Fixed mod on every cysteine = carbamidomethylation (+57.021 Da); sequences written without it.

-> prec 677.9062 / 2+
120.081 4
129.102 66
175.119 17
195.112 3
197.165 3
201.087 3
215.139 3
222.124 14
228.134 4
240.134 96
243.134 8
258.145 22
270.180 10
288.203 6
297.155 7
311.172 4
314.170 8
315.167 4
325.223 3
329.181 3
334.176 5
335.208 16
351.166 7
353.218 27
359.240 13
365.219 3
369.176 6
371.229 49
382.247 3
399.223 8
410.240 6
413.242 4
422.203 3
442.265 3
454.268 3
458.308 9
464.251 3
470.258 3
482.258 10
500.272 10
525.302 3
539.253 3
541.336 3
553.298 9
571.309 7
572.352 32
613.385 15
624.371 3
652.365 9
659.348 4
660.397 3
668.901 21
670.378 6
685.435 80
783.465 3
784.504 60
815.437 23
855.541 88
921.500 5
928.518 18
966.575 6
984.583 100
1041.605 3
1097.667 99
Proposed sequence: EKLEAVLNVALR [99%]
Chemical formula: C60H107N17O18
Calculated monoisotopic mass: 1353.7980 Da
Error: -0.1 ppm
Backbone bonds with an ion: 11 of 11
Observed mass: 1353.798 Da
Order not fixed by the main ion series: none
Matched peaks:
- y1+, 175.119
- y2+, 288.203
- y3+, 359.240
- y4+, 458.308
- y5+, 572.352
- y6+, 685.435
- y7+, 784.504
- y8+, 855.541
- y9+, 984.583
- y10+, 1097.667
- y11++, 613.385
- b2+, 258.145
- b3+, 371.229
- b4+, 500.272
- b5+, 571.309
- b6+, 670.378
- b7+, 783.465
- y9-H2O+, 966.575
- b2-H2O+, 240.134
- b3-H2O+, 353.218
- b4-H2O+, 482.258
- b5-H2O+, 553.298
- b6-H2O+, 652.365
- b10-H2O++, 525.302
- p-H2O++, 668.901
- internal EA, 201.087
- internal LE-CO, 215.139
- internal LN, 228.134
- internal LE, 243.134
- internal LEA, 314.170
- internal LEAV, 413.242
- internal KLEA, 442.265

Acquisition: Experimental condition: run type: standard. Fragmentation: HCD. The sample consists of synthetic peptides.